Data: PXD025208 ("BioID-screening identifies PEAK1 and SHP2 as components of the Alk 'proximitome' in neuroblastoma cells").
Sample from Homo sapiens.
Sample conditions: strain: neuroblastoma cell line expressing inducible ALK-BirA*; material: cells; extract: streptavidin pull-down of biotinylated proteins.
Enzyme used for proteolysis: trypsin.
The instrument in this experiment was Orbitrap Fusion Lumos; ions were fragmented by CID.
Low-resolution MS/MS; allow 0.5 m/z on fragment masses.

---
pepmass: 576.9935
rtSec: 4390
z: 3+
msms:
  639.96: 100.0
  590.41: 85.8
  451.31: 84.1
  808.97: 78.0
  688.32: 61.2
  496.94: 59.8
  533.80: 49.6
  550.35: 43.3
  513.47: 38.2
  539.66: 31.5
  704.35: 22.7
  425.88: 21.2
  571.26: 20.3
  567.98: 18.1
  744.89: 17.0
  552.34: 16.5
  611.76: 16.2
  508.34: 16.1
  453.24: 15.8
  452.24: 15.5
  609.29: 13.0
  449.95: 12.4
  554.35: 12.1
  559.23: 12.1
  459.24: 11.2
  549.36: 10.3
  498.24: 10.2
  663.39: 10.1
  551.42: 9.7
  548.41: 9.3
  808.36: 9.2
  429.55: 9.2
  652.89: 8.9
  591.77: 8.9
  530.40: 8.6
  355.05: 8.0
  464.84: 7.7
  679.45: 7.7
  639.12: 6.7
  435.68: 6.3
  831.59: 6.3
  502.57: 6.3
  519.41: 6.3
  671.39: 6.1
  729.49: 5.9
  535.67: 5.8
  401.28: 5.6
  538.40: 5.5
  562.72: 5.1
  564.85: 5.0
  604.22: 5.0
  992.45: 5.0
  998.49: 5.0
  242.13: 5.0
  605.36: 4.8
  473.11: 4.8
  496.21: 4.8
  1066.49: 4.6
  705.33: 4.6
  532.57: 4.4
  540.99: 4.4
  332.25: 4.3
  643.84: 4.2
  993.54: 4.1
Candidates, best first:
1. (+304.21)-YSC(+45.99)PPPALVK(+304.21): near certain
Modifications: a TMTpro tag on the N-terminus, methylthio (MMTS) blocking on C3 and a TMTpro tag on K10
Formula: C67[13C]14H131N13[15N]4O19S2
Theoretical neutral mass: 1727.9600 Da
Mass error: -0.7 ppm
From protein: Centriolar satellite-associated tubulin polyglutamylase complex regulator 1 (CSTPP1, Q9H6J7)
Protein positions: 215-224
Neutral mass: 1727.959 Da
What each peak is: y1 451.31; y2 550.35; y3 663.39; y3^2 332.25; y5 831.59; y6^2 464.84; y7^2 513.47; b3 704.35; b5^2 449.95; b6^2 498.24; b7 1066.49; b7^2 533.80; b8^2 590.41; b9^2 639.96; p-H2O^3 571.26; y1 13C 452.24; y2 13C 551.42; b3 13C 705.33